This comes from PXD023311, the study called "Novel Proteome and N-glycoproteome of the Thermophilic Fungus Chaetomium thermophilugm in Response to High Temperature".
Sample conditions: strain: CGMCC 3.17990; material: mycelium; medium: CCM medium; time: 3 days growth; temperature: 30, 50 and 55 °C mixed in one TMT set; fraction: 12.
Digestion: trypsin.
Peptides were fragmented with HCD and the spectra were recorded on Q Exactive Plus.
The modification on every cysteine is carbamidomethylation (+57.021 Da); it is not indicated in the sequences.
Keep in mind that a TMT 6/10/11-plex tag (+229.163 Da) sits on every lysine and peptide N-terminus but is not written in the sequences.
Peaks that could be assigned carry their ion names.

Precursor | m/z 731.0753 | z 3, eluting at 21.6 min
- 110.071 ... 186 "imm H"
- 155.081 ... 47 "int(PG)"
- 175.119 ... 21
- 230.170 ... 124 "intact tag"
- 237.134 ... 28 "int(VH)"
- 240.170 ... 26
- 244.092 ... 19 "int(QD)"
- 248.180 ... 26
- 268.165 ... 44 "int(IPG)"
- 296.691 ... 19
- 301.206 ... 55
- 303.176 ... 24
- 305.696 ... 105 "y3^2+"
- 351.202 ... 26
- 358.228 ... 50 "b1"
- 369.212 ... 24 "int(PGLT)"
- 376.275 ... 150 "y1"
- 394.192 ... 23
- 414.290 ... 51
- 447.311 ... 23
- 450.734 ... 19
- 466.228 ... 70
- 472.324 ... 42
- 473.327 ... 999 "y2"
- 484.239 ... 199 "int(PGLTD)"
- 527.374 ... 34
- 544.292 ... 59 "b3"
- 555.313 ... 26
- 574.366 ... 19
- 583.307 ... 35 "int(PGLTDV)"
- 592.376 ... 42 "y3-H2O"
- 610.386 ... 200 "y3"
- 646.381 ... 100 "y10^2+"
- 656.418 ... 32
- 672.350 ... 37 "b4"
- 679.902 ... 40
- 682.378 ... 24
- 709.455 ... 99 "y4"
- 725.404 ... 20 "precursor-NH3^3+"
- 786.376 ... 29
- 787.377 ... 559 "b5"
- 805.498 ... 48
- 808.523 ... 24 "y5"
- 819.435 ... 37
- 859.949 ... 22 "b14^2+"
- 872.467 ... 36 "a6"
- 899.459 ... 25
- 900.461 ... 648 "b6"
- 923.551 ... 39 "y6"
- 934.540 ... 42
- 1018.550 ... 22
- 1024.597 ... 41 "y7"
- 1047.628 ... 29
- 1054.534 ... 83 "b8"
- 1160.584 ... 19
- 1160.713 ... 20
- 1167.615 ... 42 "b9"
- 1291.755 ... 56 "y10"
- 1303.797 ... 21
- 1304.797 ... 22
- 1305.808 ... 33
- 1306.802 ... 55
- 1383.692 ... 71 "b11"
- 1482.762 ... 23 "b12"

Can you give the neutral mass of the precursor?
(m/z − 1.00728) × 3 = 2190.204 Da.

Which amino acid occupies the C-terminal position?
That is lysine (K).

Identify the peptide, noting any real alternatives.
- QGEQDIPGLTDVVHPK [99%]
Looks chimeric with: ALIEGSTLAK/2 at m/z 730.96, with b2 414.290, y2 447.311, b3 527.374, b4 656.418, y6 805.498, y7 934.540, y8 1047.628, y9 1160.713